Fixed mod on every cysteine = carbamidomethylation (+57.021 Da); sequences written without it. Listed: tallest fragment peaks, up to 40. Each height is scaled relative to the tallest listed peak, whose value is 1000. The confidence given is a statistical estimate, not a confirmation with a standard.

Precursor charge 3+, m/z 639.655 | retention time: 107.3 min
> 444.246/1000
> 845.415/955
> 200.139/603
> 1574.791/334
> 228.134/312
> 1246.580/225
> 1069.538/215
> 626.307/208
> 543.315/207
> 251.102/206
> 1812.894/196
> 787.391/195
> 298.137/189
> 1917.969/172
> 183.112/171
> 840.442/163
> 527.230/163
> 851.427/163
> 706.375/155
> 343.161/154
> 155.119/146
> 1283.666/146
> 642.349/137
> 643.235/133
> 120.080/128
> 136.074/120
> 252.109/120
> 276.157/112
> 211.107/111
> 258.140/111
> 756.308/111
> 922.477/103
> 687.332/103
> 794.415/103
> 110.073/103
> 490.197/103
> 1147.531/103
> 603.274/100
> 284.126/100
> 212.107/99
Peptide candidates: {"NLDYQTLFQNHVPAEK": "99%"}
Modifications: none
Bond coverage: 10 of 15
Observed mass: 1915.943 Da
Fragment ions:
110.073: immonium H
120.080: immonium F
136.074: immonium Y
200.139: a2
211.107: b2-17
228.134: b2
252.109: int NH
258.140: y2-18
276.157: y2
298.137: int PAE
343.161: b3
444.246: y4
543.315: y5
642.349: y11(2+)
706.375: y12(2+)
794.415: y7
845.415: y14(2+)
922.477: y8
1069.538: y9
1283.666: y11
1574.791: y13

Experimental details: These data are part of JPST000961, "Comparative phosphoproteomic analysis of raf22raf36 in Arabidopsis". Sample species: Arabidopsis thaliana. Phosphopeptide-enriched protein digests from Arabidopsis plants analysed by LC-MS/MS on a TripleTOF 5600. The digesting enzyme was trypsin. Which instrument? TripleTOF 5600.